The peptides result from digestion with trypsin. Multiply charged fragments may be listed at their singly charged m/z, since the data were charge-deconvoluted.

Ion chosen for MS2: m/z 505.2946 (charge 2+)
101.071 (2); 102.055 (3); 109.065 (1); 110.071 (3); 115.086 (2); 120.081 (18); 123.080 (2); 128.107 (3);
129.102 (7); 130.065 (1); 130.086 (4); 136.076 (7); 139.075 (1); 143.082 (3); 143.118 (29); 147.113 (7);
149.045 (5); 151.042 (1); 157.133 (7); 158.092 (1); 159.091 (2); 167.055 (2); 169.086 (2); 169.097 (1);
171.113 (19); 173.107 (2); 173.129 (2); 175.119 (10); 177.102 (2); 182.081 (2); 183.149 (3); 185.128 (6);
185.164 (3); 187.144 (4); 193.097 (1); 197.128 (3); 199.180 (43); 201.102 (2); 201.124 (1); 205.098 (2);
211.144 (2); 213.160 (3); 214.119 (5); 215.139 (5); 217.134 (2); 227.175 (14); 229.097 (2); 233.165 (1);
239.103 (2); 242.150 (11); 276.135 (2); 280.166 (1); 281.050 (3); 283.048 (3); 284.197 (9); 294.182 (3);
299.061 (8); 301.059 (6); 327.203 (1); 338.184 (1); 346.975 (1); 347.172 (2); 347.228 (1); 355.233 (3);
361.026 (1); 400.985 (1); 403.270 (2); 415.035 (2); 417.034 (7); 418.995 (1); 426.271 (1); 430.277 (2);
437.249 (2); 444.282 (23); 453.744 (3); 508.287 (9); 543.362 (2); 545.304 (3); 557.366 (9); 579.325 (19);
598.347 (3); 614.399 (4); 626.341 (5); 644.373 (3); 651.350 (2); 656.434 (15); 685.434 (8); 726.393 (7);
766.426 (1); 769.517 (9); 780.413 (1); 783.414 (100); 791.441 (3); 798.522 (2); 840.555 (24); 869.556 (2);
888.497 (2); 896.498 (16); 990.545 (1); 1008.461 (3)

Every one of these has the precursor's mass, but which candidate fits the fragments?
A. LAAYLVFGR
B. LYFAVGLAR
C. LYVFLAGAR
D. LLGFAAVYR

Choose D, LLGFAAVYR. Matched b and y fragment ions: 3 for A, 3 for B, 2 for C and 10 for D.

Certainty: 0.99
Fragment ions: 115.086 -> AA-CO internal; 120.081 -> immonium F; 136.076 -> immonium Y; 143.082 -> AA internal; 143.118 -> LG-CO internal; 158.092 -> y1-NH3; 171.113 -> LG internal; 175.119 -> y1; 177.102 -> GF-CO internal; 199.180 -> a2; 205.098 -> GF internal; 227.175 -> b2; 242.150 -> AAV internal; 276.135 -> GFA internal; 284.197 -> b3; 338.184 -> y2; 347.172 -> GFAA internal; 437.249 -> y3; 508.287 -> y4; 579.325 -> y5; 726.393 -> y6; 783.414 -> y7; 896.498 -> y8